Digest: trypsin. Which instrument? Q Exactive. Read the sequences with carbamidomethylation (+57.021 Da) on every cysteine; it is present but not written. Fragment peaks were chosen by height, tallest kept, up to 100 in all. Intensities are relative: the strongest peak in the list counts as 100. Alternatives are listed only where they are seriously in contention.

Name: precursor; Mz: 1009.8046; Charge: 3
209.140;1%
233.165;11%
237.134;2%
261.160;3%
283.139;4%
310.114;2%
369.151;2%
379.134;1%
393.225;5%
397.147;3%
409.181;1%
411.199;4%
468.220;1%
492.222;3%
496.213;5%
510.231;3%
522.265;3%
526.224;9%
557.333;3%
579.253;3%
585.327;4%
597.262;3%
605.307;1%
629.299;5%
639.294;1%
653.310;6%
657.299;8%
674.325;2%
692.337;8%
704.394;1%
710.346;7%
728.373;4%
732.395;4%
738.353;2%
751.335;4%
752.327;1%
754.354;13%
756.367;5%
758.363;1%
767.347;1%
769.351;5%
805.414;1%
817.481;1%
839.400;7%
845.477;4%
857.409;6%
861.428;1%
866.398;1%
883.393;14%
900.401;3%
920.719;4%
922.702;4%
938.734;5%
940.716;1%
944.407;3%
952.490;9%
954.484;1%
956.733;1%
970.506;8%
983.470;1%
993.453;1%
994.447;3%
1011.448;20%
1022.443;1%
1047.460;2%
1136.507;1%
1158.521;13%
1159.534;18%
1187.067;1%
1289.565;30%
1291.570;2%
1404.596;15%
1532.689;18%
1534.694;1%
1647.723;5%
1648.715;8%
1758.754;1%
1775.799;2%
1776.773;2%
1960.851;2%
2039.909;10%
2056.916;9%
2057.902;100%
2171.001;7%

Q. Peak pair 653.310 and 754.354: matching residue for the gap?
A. It works out to 101.044, which fits threonine (T) (residue mass 101.048).

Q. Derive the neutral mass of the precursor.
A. 3026.392 Da, the result of (m/z minus 1.00728) times 3.

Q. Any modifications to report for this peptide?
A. Yes. To report: deamidation on N4.

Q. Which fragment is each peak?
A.
y3 393.225
y4 522.265
y5 653.310
y6 754.354
y7 883.393
y8 1011.448
y9 1158.521
y10 1289.565
y11 1404.596
y12 1532.689
y13 1647.723
y14 1775.799
y16 1960.851
y17 2057.902
y18 2171.001
y19 2+ 1136.507
b2 261.160
b6 657.299
b7 756.367
b8 857.409
b9 970.506
y8-H2O 993.453
y8-NH3 994.447
y14-NH3 1758.754
y17-H2O 2039.909
b6-H2O 639.294
b7-H2O 738.353
b8-H2O 839.400
b9-H2O 952.490
a2 233.165
a6 629.299
a7 728.373
int. HV-CO 209.140
int. HV 237.134
int. PGQ 283.139
int. N[+0.9840]GH 310.114
int. SN[+0.9840]GH 397.147
int. N[+0.9840]GHV 409.181
int. PGQQ 411.199
int. PGQQD 526.224
y9 isotope 1159.534
y13 isotope 1648.715

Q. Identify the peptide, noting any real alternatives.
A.
- FLSN[+0.9840]GHVTIPGQQDKDMFQETMEAFR [0.95]

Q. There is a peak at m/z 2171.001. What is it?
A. The identity of the m/z 2171.001 peak is y18: the last 18 residues (IPGQQDKDMFQETMEAFR), charge 1+.

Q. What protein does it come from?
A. Myosin heavy chain 9 (MYH9, A0AC11EAG0), residues 302 to 327; number of other genes with the same peptide: 1.